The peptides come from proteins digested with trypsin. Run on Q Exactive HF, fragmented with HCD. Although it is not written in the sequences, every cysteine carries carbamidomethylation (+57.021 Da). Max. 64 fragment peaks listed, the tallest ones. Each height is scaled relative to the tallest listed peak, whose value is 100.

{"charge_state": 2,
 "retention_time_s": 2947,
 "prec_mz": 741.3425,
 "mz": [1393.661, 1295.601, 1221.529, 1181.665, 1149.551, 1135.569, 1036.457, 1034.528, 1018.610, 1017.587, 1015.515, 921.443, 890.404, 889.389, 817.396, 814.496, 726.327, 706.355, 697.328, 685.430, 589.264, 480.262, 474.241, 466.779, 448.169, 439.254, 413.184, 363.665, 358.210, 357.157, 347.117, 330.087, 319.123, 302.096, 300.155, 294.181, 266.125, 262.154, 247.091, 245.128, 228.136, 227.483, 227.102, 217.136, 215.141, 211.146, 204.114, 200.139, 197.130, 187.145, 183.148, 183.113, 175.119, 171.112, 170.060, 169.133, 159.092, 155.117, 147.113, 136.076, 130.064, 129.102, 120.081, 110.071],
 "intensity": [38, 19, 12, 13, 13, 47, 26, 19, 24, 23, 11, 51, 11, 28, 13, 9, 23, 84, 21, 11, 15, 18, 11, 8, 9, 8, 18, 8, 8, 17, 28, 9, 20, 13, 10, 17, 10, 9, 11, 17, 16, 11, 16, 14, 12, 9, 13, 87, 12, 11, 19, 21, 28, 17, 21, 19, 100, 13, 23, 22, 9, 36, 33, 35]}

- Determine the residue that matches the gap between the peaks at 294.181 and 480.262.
  The two peaks differ by 186.081; this matches tryptophan (W), residue mass 186.079.

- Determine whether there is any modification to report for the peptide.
  None.

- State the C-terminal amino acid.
  K, lysine.

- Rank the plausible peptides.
  WCTISQPEWFK 0.99

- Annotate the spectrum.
  Imm-W = 159.092; y5 = 706.355; y7 = 921.443; y9 = 1135.569; y1-H2O = 129.102; Imm-F = 120.081; b2 = 347.117; y1 = 147.113; a2 = 319.123; y10 = 1295.601; y8 = 1034.528; y3 = 480.262; internal PEW = 413.184; y2 = 294.181; y6-NH3 = 817.396; b3 = 448.169

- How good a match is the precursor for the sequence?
  Taking 741.3477 as the calculated m/z, the error equals -7.1 ppm.

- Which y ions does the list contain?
  y1, y2, y3, y5, y7, y8, y9 and y10.